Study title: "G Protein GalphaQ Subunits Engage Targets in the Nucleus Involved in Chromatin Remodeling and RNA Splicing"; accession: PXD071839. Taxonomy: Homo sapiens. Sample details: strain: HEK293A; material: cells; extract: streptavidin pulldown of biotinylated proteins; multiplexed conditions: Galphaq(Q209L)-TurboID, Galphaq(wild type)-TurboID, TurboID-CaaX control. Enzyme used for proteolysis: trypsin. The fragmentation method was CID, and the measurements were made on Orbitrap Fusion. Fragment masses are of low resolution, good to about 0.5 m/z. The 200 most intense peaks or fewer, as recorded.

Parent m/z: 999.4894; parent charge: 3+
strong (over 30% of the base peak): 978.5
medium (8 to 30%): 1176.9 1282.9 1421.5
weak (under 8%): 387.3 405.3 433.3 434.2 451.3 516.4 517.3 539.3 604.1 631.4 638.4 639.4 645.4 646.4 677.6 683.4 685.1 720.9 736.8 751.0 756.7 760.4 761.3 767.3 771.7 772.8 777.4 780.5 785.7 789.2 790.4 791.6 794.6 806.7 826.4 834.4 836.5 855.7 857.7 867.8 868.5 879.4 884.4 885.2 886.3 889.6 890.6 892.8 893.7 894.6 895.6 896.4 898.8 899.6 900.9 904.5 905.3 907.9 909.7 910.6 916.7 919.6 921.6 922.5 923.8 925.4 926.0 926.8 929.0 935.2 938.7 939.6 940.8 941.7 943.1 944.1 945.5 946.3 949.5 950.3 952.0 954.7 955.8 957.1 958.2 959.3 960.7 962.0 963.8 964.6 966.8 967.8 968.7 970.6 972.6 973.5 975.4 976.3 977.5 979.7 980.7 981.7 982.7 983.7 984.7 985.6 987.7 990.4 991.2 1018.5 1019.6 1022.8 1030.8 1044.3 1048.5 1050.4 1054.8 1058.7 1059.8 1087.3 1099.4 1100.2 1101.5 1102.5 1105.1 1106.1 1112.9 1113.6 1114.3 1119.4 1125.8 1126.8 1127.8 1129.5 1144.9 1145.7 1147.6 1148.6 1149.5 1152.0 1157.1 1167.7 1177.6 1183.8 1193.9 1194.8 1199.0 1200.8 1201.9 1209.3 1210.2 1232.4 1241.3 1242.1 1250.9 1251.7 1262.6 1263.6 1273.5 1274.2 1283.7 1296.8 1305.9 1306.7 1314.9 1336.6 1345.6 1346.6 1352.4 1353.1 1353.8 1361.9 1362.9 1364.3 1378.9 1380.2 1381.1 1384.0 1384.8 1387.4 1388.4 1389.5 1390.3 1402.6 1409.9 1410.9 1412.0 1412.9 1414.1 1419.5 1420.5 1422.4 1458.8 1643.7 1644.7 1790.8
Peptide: [TMTpro]-QPDK[TMTpro]EFSFM[Oxidation]DEEEEDEIRV
ID confidence: 99%
Mods: a TMTpro tag on the N-terminus, a TMTpro tag on K4 and oxidation on M9; Elemental formula: C117[13C]14H200N26[15N]4O47S; Error: +7.0 ppm; Matched intensity: 16%; Backbone bonds with an ion: 10 of 18; Protein's organism: Homo sapiens; Order not fixed by the main ion series: P2-D3, K4-E5, F8-D10, I17-V19
Fragment matches: b1 at 433.3, b1 iso1 at 434.2, y4 at 516.4, y4 iso1 at 517.3, b5^2 at 604.1, b3 at 645.4, b3 iso1 at 646.4, b6^2 at 677.6, b7^2 at 720.9, b10^2 at 925.4, b12^2 at 1054.8, b4-18 at 1059.8, y9 at 1147.6, y9 iso1 at 1148.6, y16^2 at 1176.9, b14^2 at 1183.8, b15^2 at 1241.3, y18^2 at 1282.9, b16^2 at 1305.9, a7 at 1412.9